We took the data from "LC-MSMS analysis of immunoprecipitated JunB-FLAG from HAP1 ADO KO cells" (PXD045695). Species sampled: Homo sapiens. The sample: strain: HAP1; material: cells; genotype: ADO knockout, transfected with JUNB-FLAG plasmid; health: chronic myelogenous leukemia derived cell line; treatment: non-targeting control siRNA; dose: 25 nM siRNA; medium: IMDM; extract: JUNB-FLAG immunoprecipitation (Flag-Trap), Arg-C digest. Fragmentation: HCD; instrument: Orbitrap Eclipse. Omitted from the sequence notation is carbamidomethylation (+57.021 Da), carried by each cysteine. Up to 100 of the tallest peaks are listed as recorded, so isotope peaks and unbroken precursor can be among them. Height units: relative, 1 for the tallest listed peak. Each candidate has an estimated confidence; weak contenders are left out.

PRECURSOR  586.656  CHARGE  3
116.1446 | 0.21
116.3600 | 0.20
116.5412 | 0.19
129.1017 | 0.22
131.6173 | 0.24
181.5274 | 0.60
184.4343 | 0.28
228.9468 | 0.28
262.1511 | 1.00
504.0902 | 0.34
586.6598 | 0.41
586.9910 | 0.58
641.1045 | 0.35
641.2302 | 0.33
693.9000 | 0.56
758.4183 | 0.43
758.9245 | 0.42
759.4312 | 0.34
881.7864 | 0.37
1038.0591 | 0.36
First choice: [+42.0106]-SIEKIWAREILDSR, probability 0.60 / something unlisted, probability 0.40
Measured neutral mass: 1756.946 Da
Peak assignments: [(262.1511, "y2 +SR"), (693.9000, "y11^2"), (758.4183, "y12^2 +E"), (586.6598, "parent^3"), (586.9910, "parent^3 M+1"), (758.9245, "y12^2 M+1"), (759.4312, "y12^2 M+2")]